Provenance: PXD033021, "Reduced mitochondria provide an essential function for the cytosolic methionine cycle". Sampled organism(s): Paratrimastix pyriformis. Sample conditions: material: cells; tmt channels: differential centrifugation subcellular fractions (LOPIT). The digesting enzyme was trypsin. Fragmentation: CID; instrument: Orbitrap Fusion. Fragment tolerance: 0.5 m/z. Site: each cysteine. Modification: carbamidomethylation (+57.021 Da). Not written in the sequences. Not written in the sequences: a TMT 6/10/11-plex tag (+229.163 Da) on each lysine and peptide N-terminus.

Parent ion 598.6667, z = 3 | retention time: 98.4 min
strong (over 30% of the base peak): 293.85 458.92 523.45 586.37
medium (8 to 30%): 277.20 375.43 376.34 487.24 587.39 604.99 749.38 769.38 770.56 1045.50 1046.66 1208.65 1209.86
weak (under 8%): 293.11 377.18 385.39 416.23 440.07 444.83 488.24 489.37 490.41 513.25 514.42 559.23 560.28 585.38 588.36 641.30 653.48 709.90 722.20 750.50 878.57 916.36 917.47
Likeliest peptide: ADAPGQFEYPIK
Posterior probability: 99%
Modified residues: only the fixed ones | Molecular formula: C78[13C]8H130N16[15N]2O23 | Precursor mass error: +1.0 ppm | Share of listed intensity explained: 89% | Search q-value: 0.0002 | Organism: Paratrimastix pyriformis | Order not shown by the fragments: A1-D2, P4-G5
Annotated peaks: 489.37 (y2), 586.37 (y3), 293.85 (y3^2+), 749.38 (y4), 375.43 (y4^2+), 878.57 (y5), 513.25 (y6^2+), 416.23 (b2), 487.24 (b3), 641.30 (b5), 769.38 (b6), 385.39 (b6^2+), 916.36 (b7), 458.92 (b7^2+), 1045.50 (b8), 523.45 (b8^2+), 1208.65 (b9), 604.99 (b9^2+), 653.48 (b10^2+), 709.90 (b11^2+), 514.42 (b8-H2O^2+), 488.24 (b3 13C), 490.41 (y2 13C), 587.39 (y3 13C), 750.50 (y4 13C), 770.56 (b6 13C), 917.47 (b7 13C), 1046.66 (b8 13C)